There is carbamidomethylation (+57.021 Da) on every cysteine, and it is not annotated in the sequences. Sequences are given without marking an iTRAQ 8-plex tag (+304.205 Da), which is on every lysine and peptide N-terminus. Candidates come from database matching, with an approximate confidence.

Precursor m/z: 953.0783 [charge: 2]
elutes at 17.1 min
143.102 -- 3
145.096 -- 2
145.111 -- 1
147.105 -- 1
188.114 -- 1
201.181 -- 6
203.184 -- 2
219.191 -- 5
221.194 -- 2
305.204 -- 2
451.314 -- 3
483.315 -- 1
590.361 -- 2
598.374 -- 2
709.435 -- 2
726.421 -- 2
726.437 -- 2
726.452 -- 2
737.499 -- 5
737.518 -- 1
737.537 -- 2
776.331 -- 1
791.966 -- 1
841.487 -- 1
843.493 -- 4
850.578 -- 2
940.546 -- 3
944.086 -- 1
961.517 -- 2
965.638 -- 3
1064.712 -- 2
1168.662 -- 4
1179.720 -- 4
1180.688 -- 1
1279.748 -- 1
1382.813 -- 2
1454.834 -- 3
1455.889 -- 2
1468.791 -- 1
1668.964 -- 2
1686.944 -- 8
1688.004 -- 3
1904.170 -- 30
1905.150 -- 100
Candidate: KLDVDQFK
Certainty: highly likely
Molecular formula: C66[13C]21H145N20[15N]3O23; Residues the ladder does not order: L2-D3, Q6-F7
What each peak is:
143.102 -- 3 <?>
145.096 -- 2 <?>
145.111 -- 1 <?>
147.105 -- 1 <?>
188.114 -- 1 <?>
201.181 -- 6 <?>
203.184 -- 2 <?>
219.191 -- 5 <?>
221.194 -- 2 <?>
305.204 -- 2 <?>
451.314 -- 3 <y(1)>
483.315 -- 1 <?>
590.361 -- 2 <b(5)²⁺>
598.374 -- 2 <?>
709.435 -- 2 <y(3)-NH3>
726.421 -- 2 <?>
726.437 -- 2 <?>
726.452 -- 2 <y(3)>
737.499 -- 5 <?>
737.518 -- 1 <b(1)>
737.537 -- 2 <?>
776.331 -- 1 <?>
791.966 -- 1 <?>
841.487 -- 1 <y(4)>
843.493 -- 4 <?>
850.578 -- 2 <?>
940.546 -- 3 <y(5)>
944.086 -- 1 <prec-H2O²⁺>
961.517 -- 2 <?>
965.638 -- 3 <b(3)>
1064.712 -- 2 <b(4)>
1168.662 -- 4 <y(7)>
1179.720 -- 4 <b(5)>
1180.688 -- 1 <?>
1279.748 -- 1 <?>
1382.813 -- 2 <?>
1454.834 -- 3 <b(7)>
1455.889 -- 2 <?>
1468.791 -- 1 <?>
1668.964 -- 2 <?>
1686.944 -- 8 <?>
1688.004 -- 3 <?>
1904.170 -- 30 <?>
1905.150 -- 100 <?>

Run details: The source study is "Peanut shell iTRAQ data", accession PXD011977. Taxonomy: Arachis hypogaea. Conditions of this sample: run type: fraction series; material: shell; extract: high-pH reversed-phase peptide fraction; itraq channels: mixed treatment conditions. The proteins were cleaved with trypsin. Recorded on TripleTOF 5600.